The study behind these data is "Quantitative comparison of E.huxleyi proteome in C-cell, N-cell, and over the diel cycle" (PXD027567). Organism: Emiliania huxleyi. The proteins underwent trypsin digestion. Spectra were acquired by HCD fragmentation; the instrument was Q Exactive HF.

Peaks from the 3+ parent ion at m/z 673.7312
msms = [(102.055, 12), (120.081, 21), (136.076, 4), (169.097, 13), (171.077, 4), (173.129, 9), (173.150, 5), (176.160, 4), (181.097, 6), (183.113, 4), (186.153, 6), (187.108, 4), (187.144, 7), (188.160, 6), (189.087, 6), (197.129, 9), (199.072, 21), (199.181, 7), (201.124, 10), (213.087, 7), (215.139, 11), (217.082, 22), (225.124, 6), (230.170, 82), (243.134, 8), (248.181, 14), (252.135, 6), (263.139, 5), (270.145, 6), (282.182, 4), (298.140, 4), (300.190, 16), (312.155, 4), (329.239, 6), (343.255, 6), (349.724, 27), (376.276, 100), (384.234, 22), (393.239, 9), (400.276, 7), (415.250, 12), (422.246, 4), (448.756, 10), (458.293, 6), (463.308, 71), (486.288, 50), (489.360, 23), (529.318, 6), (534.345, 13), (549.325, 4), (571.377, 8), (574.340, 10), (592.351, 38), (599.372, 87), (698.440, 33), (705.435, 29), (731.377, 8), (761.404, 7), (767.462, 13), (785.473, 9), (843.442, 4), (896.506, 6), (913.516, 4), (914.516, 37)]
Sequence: [TMT6plex]-GQALVSELSSIIESK[TMT6plex] (confidence 0.99)
PTMs: a TMT 6/10/11-plex tag on the N-terminus and a TMT 6/10/11-plex tag on K15 | Molecular formula: C83[13C]8H157N19[15N]2O29 | Intensity explained: 71% | Bond coverage: 10 of 14 | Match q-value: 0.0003 | Measured neutral mass: 2018.172 Da
Assigned peaks: 376.276 y1; 599.372 b4; 230.170 tag ion; 463.308 y2; 486.288 b3; 592.351 y3; 914.516 b7; 698.440 b5; 705.435 y4; 217.082 int(SE); 199.072 int(SE-H2O); 300.190 int(LVS); 169.097 int(VS-H2O); 415.250 b2; 102.055 imm E; 215.139 int(EL-CO); 201.124 int(LS); 574.340 y3-H2O; 785.473 b6; 173.129 int(LS-CO); 243.134 int(EL); 571.377 a4; 896.506 b7-H2O; 458.293 a3; 225.124 int(EL-H2O); 189.087 int(SE-CO); 183.113 int(LS-H2O); 187.108 int(VS); 282.182 int(LVS-H2O)